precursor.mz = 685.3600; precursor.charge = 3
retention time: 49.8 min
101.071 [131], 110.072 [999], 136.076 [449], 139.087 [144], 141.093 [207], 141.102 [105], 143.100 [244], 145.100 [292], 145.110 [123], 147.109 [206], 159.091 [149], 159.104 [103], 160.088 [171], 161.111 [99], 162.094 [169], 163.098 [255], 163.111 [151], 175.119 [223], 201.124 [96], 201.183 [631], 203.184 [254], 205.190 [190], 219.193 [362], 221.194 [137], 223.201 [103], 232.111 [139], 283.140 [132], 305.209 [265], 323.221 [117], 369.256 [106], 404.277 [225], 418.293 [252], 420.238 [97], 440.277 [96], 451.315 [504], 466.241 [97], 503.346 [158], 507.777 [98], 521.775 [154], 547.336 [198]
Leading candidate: [iTRAQ8plex]-VVYENAYGQFIGPHR
Estimated confidence: about even
Fragment assignments:
* 175.119 = y(1)
* 404.277 = b(1)
* 503.346 = b(2)
* 101.071 = imm Q
* 110.072 = imm H
* 136.076 = imm Y

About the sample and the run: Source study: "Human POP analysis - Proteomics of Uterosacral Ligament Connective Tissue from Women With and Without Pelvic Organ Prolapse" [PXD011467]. Species of origin: Homo sapiens. Tissue ground in liquid nitrogen, extracted in SDS/DTT/Tris buffer at 95 °C with sonication, tryptic digestion, iTRAQ labelling, LC-MS/MS on a Q Exactive. The sample: material: uterosacral ligament connective tissue. Digested with trypsin. Mass spectrometer: Q Exactive.